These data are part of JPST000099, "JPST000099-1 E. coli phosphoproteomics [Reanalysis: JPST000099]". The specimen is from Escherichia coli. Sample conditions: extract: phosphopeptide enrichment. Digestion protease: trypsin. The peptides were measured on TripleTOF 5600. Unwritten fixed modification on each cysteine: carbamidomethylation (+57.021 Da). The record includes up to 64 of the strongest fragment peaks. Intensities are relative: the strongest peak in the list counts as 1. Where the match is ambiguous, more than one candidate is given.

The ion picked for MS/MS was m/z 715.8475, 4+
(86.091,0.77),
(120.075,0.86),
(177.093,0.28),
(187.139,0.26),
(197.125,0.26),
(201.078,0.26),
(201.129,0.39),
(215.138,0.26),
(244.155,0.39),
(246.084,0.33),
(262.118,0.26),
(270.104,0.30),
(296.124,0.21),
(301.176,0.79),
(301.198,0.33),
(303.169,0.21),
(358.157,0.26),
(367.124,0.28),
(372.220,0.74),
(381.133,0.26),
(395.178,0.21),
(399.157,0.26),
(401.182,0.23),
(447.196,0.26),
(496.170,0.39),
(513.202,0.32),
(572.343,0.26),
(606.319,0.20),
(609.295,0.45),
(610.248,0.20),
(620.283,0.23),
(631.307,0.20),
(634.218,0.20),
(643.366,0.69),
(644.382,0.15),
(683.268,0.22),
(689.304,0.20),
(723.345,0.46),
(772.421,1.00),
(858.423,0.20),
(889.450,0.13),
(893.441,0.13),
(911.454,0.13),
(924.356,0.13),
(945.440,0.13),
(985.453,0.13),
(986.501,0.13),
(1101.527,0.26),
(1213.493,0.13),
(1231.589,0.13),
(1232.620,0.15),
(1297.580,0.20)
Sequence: NPGDEPIFTSTLELDMNDVEASLAGPK (90%)
Monoisotopic mass: 2859.3484 Da; Share of listed intensity explained: 30%; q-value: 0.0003; From protein: Aconitate hydratase A (acnA, P25516); Position in protein: 352-378; Organism: Escherichia coli; Precursor neutral mass: 2859.361 Da; Order taken from the database: N1-E5, F8-D15, M16-N17, D18-V19, S22-L23, A24-K27
Peak assignments: 367.12: b4-NH3 | 372.22: y4 | 496.17: b5-NH3 | 513.20: b5 | 572.34: y6 | 610.25: b6 | 643.37: y7 | 723.35: b7 | 772.42: y8 | 893.44: y17-NH3^2+ | 986.50: y10 | 1231.59: y12